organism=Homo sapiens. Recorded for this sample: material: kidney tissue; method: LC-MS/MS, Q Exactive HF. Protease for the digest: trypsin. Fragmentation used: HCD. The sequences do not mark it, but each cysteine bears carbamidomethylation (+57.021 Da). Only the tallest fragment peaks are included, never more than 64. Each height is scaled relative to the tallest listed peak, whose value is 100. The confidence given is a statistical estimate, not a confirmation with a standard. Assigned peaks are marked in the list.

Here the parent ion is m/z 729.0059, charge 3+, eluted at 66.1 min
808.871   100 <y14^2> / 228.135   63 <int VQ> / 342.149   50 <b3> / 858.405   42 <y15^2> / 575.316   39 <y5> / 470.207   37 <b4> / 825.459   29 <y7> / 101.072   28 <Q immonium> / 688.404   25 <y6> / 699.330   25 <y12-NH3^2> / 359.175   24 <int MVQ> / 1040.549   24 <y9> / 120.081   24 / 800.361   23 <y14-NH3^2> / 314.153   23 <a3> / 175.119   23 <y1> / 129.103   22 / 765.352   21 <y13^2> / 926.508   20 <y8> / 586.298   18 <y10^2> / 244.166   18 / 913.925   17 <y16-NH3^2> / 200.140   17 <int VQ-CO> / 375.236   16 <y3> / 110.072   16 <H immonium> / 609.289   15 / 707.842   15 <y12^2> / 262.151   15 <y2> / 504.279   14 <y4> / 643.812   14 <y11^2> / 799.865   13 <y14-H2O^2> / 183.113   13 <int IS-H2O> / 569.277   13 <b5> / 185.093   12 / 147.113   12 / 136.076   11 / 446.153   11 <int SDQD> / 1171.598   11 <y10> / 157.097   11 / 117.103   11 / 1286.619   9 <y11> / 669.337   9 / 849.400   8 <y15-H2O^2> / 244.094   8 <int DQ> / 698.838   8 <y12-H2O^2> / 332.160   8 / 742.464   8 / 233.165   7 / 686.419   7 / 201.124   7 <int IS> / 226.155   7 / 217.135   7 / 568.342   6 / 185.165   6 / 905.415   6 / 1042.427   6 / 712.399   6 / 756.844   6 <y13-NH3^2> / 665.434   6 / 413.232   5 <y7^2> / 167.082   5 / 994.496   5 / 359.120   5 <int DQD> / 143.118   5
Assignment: [Gln->pyro-Glu]-QMVQVSDQDMNTHLAEISR (secure, 99%)
Modifications: cyclisation to pyroglutamate on the N-terminus; Molecular formula: C89H145N27O33S2; Error: +0.9 ppm; Bonds covered: 16 of 18; Protein match: Plexin-B2 (PLXNB2, O15031); Protein positions: 1761-1779; Organism: Homo sapiens; Neutral mass: 2183.996 Da; Stretches of unproven order: Q1-V3